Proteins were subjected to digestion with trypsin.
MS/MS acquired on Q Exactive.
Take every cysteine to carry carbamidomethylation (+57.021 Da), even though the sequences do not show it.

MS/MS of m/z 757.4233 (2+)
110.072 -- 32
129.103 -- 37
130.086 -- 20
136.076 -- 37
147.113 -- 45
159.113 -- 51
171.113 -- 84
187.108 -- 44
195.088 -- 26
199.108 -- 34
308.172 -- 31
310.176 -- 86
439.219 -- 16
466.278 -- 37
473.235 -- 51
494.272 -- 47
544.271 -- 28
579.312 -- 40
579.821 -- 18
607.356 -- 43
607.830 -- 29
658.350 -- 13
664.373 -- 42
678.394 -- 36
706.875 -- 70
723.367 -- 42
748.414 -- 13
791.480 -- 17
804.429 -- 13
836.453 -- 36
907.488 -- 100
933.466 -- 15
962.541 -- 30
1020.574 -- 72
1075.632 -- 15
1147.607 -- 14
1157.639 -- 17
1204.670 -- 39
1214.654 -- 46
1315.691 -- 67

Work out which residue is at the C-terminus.
K = lysine.

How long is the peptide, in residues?
It has 14 residues.

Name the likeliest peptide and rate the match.
#1 SVIGHLALGNLEYK (confidence 0.99)

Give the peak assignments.
907.488 [y(8)]; 310.176 [y(2)]; 171.113 [IG internal]; 1020.574 [y(9)]; 159.113 [a(2)]; 494.272 [b(5)]; 1214.654 [y(11)]; 147.113 [y(1)]; 187.108 [b(2)]; 607.356 [b(6)]; 664.373 [y(12)++]; 723.367 [y(6)]; 1204.670 [b(12)]; 129.103 [y(1)-H2O]; 136.076 [imm Y]; 466.278 [a(5)]; 836.453 [y(7)]; 678.394 [b(7)]; 110.072 [imm H]; 308.172 [IGH internal]; 962.541 [b(10)]; 607.830 [y(11)++]; 195.088 [GH internal]; 130.086 [y(1)-NH3]; 1157.639 [y(10)]; 791.480 [b(8)]; 439.219 [y(3)]; 1075.632 [b(11)]; 748.414 [prec-H2O++]
Further peaks fit a co-eluting peptide: TPPATLEFIAPNDK (2+, m/z 757.40): 199.108 [b(2)]; 473.235 [y(4)]; 544.271 [y(5)]; 804.429 [y(7)]; 933.466 [y(8)]; 1147.607 [y(10)]; 1315.691 [y(12)]